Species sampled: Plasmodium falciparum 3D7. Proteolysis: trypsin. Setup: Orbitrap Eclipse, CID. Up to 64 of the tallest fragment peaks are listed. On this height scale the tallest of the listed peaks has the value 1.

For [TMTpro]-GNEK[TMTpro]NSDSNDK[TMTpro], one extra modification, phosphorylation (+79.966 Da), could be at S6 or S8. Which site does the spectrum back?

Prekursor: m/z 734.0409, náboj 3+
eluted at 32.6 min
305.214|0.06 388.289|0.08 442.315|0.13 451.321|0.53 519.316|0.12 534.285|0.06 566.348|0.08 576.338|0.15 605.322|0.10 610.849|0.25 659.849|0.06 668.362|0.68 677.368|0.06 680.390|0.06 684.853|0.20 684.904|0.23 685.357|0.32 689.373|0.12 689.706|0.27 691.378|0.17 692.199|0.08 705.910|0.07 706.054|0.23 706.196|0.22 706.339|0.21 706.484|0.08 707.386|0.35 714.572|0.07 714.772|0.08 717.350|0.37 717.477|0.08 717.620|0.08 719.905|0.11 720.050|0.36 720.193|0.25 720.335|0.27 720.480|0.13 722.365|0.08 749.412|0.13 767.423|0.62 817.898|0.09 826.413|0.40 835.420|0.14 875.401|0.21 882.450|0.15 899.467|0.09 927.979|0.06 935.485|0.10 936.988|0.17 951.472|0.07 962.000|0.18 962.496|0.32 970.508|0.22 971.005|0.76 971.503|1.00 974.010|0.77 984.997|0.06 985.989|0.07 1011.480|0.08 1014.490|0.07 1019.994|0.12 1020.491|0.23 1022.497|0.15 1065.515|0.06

S6 is the site: [TMTpro]-GNEK[TMTpro]NS[Phospho]DSNDK[TMTpro]. The ions b7(2+) at 717.350, y4 at 767.423 and y5 at 882.450 fit S6 and not S8.

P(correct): 0.99
Peak annotations:
668.36 → b7-H3PO4(2+)
767.42 → y4
451.32 → y1
826.41 → b10-H3PO4(2+)
717.35 → b7(2+)
610.85 → b6-H3PO4(2+)
875.40 → b10(2+)
882.45 → y5
576.34 → b5(2+)
749.41 → y4-H2O
519.32 → b4(2+)
605.32 → b3
566.35 → y2
951.47 → y6-H3PO4
305.21 → cleaved tag
1065.52 → y7-H3PO4
680.39 → y3